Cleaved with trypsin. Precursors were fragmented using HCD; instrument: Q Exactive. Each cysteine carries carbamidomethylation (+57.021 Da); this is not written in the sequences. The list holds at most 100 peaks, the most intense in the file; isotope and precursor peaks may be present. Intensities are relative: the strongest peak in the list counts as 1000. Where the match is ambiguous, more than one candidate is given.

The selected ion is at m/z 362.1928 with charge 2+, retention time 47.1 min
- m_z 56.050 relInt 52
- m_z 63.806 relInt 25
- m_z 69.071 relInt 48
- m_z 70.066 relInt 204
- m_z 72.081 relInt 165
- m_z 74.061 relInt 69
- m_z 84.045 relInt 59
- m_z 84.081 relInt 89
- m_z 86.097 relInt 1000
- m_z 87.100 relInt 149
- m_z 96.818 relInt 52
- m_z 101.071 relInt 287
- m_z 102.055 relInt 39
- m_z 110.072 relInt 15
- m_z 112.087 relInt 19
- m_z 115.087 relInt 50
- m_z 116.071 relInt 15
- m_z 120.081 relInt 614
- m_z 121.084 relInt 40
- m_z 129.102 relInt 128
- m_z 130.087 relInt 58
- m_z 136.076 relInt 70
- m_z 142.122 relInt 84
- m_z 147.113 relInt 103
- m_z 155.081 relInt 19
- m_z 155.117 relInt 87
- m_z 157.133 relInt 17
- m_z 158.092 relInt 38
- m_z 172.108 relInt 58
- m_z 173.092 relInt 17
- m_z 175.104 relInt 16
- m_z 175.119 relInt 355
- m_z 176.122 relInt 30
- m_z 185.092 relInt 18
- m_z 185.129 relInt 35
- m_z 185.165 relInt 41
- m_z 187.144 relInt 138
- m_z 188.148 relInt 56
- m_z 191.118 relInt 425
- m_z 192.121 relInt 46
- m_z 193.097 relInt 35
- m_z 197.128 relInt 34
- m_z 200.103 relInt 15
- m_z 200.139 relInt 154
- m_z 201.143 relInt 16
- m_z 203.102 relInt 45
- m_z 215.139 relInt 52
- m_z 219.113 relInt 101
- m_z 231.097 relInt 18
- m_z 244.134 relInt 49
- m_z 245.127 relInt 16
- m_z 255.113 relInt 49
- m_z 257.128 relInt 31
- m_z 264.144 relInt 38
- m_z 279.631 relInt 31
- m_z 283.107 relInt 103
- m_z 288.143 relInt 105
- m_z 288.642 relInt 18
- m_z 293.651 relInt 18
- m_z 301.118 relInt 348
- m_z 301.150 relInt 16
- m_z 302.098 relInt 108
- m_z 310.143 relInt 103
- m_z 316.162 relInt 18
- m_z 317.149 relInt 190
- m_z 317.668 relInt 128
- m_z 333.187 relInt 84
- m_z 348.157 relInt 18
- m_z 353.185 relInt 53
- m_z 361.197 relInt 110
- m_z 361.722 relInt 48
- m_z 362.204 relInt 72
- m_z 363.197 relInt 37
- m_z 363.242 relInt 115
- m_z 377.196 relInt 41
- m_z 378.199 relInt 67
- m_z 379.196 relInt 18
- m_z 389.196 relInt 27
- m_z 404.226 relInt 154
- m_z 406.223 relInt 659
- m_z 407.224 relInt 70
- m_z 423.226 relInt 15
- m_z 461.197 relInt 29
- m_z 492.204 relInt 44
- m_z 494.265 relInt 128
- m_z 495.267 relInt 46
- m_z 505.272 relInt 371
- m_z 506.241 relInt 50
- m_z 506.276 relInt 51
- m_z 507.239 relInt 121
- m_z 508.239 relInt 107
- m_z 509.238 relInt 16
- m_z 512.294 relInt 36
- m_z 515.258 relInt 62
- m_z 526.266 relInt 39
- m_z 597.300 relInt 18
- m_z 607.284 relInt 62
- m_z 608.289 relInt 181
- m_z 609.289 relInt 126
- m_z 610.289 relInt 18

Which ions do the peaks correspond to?
175.119	y1+ +R
333.187	y3+ +SA
404.226	y4+ +A
505.272	y5+ +T
219.113	b2+ +AF
158.092	y1-NH3+
316.162	y3-NH3+
244.134	y5-H2O++
317.668	y6-H2O++
191.118	a2+
353.185	precursor-H2O++
74.061	imm(T)
112.087	imm(R-NH3)
120.081	imm(F)
121.084	imm(F) 13C
176.122	y1+ 13C
192.121	a2+ 13C
506.276	y5+ 13C

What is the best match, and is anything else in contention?
AFTASAR
How sure: 0.95

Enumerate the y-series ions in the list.
y1, y3, y4 and y5.